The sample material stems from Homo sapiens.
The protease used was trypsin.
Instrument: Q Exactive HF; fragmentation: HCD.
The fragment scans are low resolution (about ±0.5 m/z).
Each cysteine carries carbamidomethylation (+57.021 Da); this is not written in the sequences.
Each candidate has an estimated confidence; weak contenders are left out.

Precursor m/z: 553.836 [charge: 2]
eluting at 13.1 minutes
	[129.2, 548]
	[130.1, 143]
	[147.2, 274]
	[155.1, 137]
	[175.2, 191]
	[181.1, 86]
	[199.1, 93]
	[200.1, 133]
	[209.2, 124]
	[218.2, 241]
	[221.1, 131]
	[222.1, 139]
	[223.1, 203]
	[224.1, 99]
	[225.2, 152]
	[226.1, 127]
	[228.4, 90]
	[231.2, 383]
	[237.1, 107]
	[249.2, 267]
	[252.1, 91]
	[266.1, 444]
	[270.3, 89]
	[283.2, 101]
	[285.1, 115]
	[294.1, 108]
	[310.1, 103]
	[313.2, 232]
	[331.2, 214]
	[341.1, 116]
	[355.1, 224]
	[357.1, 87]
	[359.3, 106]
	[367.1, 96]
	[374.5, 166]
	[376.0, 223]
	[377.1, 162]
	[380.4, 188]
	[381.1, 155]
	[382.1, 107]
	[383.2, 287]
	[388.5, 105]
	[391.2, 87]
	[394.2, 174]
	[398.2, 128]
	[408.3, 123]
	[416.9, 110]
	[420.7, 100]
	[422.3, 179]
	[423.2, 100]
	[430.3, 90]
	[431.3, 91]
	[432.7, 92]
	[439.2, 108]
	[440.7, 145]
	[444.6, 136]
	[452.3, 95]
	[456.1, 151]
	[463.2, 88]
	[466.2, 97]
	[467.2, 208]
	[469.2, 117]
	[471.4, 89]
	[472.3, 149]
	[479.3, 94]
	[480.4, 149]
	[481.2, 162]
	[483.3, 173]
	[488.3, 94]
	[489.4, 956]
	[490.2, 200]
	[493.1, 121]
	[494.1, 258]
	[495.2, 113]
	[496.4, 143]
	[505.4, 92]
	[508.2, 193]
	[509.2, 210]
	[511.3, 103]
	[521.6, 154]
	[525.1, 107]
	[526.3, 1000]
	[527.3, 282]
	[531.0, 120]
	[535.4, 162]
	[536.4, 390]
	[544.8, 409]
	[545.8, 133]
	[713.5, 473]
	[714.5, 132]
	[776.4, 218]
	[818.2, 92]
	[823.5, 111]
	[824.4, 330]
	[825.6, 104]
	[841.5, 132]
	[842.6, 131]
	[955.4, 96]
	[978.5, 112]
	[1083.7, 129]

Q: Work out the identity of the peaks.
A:
- y1-H2O, 129.2
- y1, 147.2
- y2-H2O, 200.1
- y2, 218.2
- b2-NH3, 249.2
- b2, 266.1
- y3-H2O, 313.2
- y3, 331.2
- b3, 394.2
- precursor-H2O^2+, 544.8
- y7, 713.5
- y7 isotope, 714.5
- b7, 776.4
- y8-H2O, 823.5
- y8, 841.5
- y9, 978.5

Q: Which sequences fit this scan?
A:
* KHQPTAIIAK | high